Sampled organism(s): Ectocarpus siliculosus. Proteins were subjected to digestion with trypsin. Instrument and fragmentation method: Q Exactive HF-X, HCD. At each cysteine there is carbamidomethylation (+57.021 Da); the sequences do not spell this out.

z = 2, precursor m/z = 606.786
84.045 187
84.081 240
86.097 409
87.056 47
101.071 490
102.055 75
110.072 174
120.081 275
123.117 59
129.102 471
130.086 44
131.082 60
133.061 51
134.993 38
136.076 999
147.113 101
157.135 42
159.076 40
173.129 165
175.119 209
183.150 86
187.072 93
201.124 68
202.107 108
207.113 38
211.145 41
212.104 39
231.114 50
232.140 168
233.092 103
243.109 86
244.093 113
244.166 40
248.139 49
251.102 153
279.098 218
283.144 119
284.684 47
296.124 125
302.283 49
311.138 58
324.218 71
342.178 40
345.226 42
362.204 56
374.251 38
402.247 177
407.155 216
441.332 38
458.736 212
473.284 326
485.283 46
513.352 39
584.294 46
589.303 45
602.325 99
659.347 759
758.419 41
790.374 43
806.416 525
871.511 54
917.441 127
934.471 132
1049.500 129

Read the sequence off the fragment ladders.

The precursor, m/z 606.786 with charge state 2+, has neutral mass 1211.557 Da.

y ladder from the C-terminus, baseline water + proton = 19.018:
y1 175.119: +156.101 = R
y2 232.140: +57.021 = G
y3 345.226: +113.086 = L/I
y4 402.247: +57.021 = G
y5 473.284: +71.037 = A
y6 602.325: +129.041 = E
y7 659.347: +57.022 = G
y8 806.416: +147.069 = F
y9 934.471: +128.055 = Q
y10 1049.500: +115.029 = D
Interval from the last y ion to the full peptide (MH+): 163.06 = Y

Reading from the N-terminal end, the b series starts at a proton (1.007):
b2 279.098: +278.091 = possibly D + Y, or F + M, or M + M(+15.99)
b3 407.155: +128.057 = Q

Peptide matched to the spectrum: YDQFGEAGIGR, computed mass 1211.557 Da. The steps do not tell L from I, so the letters chosen there are not shown by the ladders.

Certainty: very strong
Fragment ions: 84.05 = imm(E-H2O) | 86.10 = imm(L/I) | 101.07 = imm(Q) | 102.06 = imm(E) | 120.08 = imm(F) | 136.08 = imm(Y) | 159.08 = int GE-CO | 175.12 = y1 | 187.07 = int GE | 232.14 = y2 | 244.09 = int DQ | 251.10 = a2 | 279.10 = b2 | 345.23 = y3 | 402.25 = y4 | 407.16 = b3 | 458.74 = y9-H2O^2 | 473.28 = y5 | 602.33 = y6 | 659.35 = y7 | 806.42 = y8 | 917.44 = y9-NH3 | 934.47 = y9 | 1049.50 = y10